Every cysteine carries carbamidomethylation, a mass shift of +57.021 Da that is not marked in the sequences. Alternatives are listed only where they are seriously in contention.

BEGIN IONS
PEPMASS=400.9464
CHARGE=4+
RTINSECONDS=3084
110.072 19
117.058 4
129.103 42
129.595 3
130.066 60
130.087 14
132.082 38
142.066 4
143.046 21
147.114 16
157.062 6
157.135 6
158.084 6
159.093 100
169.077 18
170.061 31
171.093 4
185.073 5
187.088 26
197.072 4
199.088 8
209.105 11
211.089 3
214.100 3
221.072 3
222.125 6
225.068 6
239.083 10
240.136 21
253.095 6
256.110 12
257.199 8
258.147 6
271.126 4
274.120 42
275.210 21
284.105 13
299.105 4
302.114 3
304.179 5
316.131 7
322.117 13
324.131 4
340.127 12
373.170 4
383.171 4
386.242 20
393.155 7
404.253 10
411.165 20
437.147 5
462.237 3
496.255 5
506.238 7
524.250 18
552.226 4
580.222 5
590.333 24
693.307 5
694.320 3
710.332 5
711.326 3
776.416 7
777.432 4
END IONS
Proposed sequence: DWSDHALWWEKK, probability 99%
Chemical formula: C76H101N19O20
From protein: Fermitin family homolog 2 (FERMT2, Q96AC1)
Stretches of unproven order: D1-W2, S3-L7
Fragment assignments: imm H = 110.072, y1-H2O = 129.103, y2-NH3 2+ = 129.595, y1-NH3 = 130.087, y1 = 147.114, imm W = 159.093, y2-H2O = 257.199, a2 = 274.120, y2 = 275.210, b2-H2O = 284.105, b2 = 302.114, int SDH-H2O = 322.117, int DHA = 324.131, int SDH = 340.127, y3-H2O = 386.242, y3 = 404.253, int SDHA = 411.165, y4 = 590.333, y5 = 776.416

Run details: The origin of the sample is Homo sapiens. Cleavage enzyme: trypsin. The data were collected using HCD fragmentation.